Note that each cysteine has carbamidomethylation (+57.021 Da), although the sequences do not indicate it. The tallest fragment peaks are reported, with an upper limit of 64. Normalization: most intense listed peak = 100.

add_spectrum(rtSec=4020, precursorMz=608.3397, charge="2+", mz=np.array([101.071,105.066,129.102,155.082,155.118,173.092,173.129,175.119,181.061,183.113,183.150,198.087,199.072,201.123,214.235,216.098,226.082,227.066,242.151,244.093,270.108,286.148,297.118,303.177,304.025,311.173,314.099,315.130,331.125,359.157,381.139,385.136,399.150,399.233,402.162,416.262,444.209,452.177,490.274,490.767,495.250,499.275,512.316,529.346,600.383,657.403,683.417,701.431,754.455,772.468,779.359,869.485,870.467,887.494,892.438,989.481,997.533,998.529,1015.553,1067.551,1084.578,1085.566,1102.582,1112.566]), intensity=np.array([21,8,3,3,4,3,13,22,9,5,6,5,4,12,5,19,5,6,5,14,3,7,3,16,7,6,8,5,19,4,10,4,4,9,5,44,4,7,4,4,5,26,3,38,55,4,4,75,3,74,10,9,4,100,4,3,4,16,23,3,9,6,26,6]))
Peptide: LSQDATAILQR (prob. 0.99)
Chemical formula: C51H90N16O18
Theoretical neutral mass: 1214.6619 Da
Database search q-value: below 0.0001
Precursor neutral mass: 1214.665 Da
Stretches of unproven order: none
Peak identities:
ion	m/z
y1	175.119
y2	303.177
y3	416.262
y4	529.346
y5	600.383
y6	701.431
y7	772.468
y8	887.494
y9	1015.553
y10	1102.582
b2	201.123
b4	444.209
y2-NH3	286.148
y3-NH3	399.233
y4-NH3	512.316
y6-H2O	683.417
y7-H2O	754.455
y8-H2O	869.485
y8-NH3	870.467
y9-H2O	997.533
y9-NH3	998.529
y9-H2O++	499.275
y10-H2O	1084.578
y10-NH3	1085.566
b2-H2O	183.113
b3-H2O	311.173
a2	173.129
int AT-H2O	155.082
int AT	173.092
int SQ-H2O	198.087
int SQ	216.098
int LQ	242.151
int QD	244.093
int QDA	315.130
int SQD	331.125
int DATA	359.157
int SQDA	402.162
imm(Q)	101.071

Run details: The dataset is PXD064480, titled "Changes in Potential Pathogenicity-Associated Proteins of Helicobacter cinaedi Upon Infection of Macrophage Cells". The analysed material came from Helicobacter cinaedi CCUG 18818 = ATCC BAA-847. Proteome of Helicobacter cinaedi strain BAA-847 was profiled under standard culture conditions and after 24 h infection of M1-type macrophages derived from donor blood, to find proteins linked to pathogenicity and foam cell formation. The proteins underwent trypsin digestion. Source instrument: Q Exactive HF.